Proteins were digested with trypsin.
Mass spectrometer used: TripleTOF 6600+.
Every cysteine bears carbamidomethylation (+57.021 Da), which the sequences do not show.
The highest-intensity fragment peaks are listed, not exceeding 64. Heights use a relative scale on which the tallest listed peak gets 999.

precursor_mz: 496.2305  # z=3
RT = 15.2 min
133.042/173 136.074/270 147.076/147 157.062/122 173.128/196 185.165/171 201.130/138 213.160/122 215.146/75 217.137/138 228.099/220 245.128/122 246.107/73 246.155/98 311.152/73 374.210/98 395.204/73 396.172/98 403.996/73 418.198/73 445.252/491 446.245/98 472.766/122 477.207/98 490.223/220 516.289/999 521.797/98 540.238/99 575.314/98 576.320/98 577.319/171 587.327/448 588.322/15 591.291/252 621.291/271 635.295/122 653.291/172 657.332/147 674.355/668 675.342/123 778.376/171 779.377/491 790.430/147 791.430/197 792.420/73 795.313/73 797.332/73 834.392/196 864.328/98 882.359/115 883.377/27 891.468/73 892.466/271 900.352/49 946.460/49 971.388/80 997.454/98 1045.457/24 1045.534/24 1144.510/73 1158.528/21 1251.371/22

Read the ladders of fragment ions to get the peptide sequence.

The precursor ion (m/z 496.2305, charge 3+) has a neutral mass of 1485.670 Da.

y series (read from the C-terminus; start 19.018, water plus a proton):
y2 246.155: +227.137 = a gap (could be A + R, or L/I + N, or Q + V, in either order)
y3 374.210: +128.055 = Q
y4 445.252: +71.042 = A
y5 516.289: +71.037 = A
y6 587.327: +71.038 = A
y7 674.355: +87.028 = S
y8 834.392: +160.037 = C(+57.02)
y9 997.454: +163.062 = Y
y10 1144.510: +147.056 = F
Between the last y ion and the whole peptide (MH+): 342.17 = a gap (could be R + W, in either order)

Starting from a proton (1.007), the b series reads from the N-terminus:
b 246.107: +245.100 = a gap (could be M + N, in either order)
b 490.223: +244.116 = a gap (could be F + P, or L/I + M, in either order)
b 653.291: +163.068 = Y
b 900.352: +247.061 = a gap (could be C(+57.02) + S, in either order)
b 971.388: +71.036 = A

The complement of y 1144.510 lies 97.07 from b 246.107: P

Putting the steps together: <245.100>PFYCSAAAQ<227.137>. This is not a full sequence.

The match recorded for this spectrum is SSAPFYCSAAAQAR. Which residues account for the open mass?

Gap 245.100 -> SSA (245.101)
Gap 227.137 -> AR (227.138)
The whole peptide comes to 1485.667 Da, against 1485.670 measured.

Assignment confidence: confident
Annotation:
mz,ion
133.042,immonium C(cam)
136.074,immonium Y
147.076,a2+
157.062,b2-H2O+
228.099,b3-H2O+
245.128,internal PF
246.107,b3+
246.155,y2+
374.210,y3+
445.252,y4+
490.223,b5+
516.289,y5+
587.327,y6+
621.291,y11++
635.295,b6-H2O+
653.291,b6+
657.332,y7-NH3+
674.355,y7+
795.313,b7-H2O+
834.392,y8+
882.359,b8-H2O+
900.352,b8+
971.388,b9+
997.454,y9+
1144.510,y10+